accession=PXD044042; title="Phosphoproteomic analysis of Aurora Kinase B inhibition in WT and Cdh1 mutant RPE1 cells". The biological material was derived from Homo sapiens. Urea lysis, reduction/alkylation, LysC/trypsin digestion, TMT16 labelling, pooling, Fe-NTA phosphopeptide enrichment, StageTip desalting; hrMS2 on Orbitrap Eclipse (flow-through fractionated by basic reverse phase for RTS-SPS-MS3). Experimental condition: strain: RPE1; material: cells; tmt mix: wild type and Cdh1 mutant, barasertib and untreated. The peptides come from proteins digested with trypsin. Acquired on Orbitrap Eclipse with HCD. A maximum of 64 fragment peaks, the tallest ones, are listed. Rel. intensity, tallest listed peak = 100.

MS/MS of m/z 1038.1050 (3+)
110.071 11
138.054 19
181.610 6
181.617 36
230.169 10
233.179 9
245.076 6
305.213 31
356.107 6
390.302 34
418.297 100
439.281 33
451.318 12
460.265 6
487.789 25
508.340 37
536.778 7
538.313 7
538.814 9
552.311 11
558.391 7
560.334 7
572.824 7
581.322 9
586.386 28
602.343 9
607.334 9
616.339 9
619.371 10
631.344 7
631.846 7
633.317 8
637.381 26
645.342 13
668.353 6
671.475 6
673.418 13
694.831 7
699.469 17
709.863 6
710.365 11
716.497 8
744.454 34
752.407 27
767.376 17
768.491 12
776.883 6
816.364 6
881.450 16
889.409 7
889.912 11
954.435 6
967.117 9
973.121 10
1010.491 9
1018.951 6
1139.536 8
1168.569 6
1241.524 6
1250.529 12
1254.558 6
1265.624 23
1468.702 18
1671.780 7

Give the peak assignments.
y1 451.318, y2 508.340, y3 637.381, y4 752.407, y5 881.450, y6 1010.491, y7 1139.536, y8 1254.558, b1 418.297, b3 586.386, b4 699.469, y3-18 619.371, b5-98 768.491, b7-98^2+ 536.778, b12-98^2+ 816.364, a1 390.302, a3 558.391, a4 671.475, internal-ED 245.076, H immonium 110.071, tag ion 305.213

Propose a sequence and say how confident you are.
[TMTpro]-LPALS[Phospho]HS[Phospho]EGEEDEDEEEDEGK[TMTpro]
Estimated probability: 0.99

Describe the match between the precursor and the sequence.
The deviation from the calculated m/z of 1038.1066 is -1.5 ppm.

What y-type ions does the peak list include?
y1, y2, y3, y4, y5, y6, y7 and y8.

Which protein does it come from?
Peregrin (BRPF1, P55201), residues 456 to 476.